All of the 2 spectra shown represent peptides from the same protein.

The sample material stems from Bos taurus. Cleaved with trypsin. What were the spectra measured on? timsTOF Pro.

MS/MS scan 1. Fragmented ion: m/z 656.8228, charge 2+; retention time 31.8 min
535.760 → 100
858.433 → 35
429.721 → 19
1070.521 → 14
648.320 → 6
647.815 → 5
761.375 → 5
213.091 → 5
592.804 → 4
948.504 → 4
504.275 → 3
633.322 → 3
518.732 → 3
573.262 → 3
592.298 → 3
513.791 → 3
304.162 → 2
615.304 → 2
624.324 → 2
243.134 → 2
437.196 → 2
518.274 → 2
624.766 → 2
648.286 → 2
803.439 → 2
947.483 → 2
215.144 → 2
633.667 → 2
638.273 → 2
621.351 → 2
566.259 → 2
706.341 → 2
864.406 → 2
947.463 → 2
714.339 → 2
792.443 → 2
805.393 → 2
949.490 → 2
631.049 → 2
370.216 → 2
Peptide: ELPDPQESIQ[Deamidated]R
ID confidence: very strong, 99%
Could also be: none
Peak identities: {"b2": 243.134, "y2": 304.162, "y7++": 429.721, "y4": 504.275, "y9++": 535.760, "y10++": 592.298, "y5-H2O": 615.304, "y5": 633.322, "p-H2O++": 647.815, "p-H2O++ M+1": 648.320, "y6": 761.375, "y7": 858.433, "y9": 1070.521}

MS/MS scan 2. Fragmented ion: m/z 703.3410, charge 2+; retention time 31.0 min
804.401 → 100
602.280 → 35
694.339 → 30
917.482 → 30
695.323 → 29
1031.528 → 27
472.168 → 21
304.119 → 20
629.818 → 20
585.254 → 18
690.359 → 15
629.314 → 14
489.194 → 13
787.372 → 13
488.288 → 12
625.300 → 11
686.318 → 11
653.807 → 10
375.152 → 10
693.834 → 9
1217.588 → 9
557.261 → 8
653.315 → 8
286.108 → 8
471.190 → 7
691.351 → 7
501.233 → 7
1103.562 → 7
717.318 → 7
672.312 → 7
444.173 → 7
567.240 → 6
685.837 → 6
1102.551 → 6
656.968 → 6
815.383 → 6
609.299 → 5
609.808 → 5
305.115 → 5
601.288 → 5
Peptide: TSDANINW[Oxidation]NNLK
ID confidence: strong, 90%
Could also be: none
Peak identities: {"b3-H2O": 286.108, "b3": 304.119, "b4": 375.152, "b5-H2O": 471.190, "b5-NH3": 472.168, "y4": 488.288, "b5": 489.194, "b6-NH3": 585.254, "b6": 602.280, "y10++": 609.299, "y5": 690.359, "p-H2O++": 694.339, "y6-NH3": 787.372, "y6": 804.401, "y7": 917.482, "y8": 1031.528, "y9": 1102.551, "y9 M+1": 1103.562, "y10": 1217.588}

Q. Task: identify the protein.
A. Serotransferrin (TF, Q29443).

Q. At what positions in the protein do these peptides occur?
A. ELPDPQESIQR (156-166), TSDANINWNNLK (457-468).

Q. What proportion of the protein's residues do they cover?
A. 3% coverage, from 23 of 704 residues.